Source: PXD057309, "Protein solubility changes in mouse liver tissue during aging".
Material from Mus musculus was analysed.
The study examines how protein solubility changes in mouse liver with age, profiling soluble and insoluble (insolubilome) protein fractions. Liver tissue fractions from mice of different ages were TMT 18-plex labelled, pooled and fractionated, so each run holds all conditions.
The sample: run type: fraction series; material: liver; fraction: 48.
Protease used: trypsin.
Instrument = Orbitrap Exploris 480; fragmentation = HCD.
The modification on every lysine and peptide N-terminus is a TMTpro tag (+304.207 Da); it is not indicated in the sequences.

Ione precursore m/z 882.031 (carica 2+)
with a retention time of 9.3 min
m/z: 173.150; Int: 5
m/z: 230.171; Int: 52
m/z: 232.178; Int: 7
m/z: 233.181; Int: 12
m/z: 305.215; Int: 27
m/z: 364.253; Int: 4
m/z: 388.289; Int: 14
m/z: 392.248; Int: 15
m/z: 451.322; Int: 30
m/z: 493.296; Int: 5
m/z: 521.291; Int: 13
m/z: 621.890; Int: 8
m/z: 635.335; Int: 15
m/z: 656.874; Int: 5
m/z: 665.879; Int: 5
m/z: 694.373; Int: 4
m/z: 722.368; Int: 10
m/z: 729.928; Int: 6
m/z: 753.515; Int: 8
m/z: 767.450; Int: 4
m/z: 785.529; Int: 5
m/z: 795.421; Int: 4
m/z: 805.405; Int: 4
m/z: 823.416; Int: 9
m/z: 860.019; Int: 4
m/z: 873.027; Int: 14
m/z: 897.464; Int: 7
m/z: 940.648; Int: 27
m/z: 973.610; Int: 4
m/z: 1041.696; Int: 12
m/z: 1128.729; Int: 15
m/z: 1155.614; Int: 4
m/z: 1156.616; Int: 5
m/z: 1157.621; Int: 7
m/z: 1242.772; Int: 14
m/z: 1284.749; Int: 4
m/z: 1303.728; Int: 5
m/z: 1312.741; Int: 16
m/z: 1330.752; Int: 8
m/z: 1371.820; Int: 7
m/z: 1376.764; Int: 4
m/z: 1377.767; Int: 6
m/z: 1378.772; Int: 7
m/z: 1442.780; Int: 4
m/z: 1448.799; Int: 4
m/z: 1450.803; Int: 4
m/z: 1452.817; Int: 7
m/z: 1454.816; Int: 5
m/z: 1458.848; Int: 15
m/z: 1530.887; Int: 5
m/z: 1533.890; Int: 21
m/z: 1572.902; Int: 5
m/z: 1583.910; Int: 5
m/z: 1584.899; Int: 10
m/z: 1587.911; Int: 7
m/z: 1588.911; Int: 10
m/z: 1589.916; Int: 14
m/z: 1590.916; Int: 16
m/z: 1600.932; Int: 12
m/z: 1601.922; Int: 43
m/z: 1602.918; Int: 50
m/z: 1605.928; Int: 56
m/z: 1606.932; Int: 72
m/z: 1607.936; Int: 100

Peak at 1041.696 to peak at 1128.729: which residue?
Measured gap 87.033 versus residue mass 87.032: a match to serine (S).

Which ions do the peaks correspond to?
| m/z | ion |
|---|---|
| 451.322 | y(1) |
| 940.648 | y(3) |
| 305.215 | intact tag |
| 1312.741 | b(7) |
| 392.248 | b(1) |
| 1128.729 | y(5) |
| 635.335 | b(3) |
| 1242.772 | y(6) |
| 873.027 | precursor-H2O++ |
| 521.291 | b(2) |
| 1041.696 | y(4) |
| 722.368 | b(4) |
| 823.416 | b(5) |
| 621.890 | y(6)++ |
| 1371.820 | y(7) |
| 493.296 | a(2) |
| 656.874 | b(7)++ |
| 1284.749 | a(7) |
| 694.373 | a(4) |
| 795.421 | a(5) |
| 805.405 | b(5)-H2O |
| 364.253 | a(1) |

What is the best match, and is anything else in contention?
SENSTGKK (very high, 99%)

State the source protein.
Atypical kinase COQ8A, mitochondrial (Coq8a, Q60936), residues 236 to 243.

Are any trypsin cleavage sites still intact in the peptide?
The number of missed sites is 1: after K7.

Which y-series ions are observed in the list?
y1, y3, y4, y5, y6 and y7.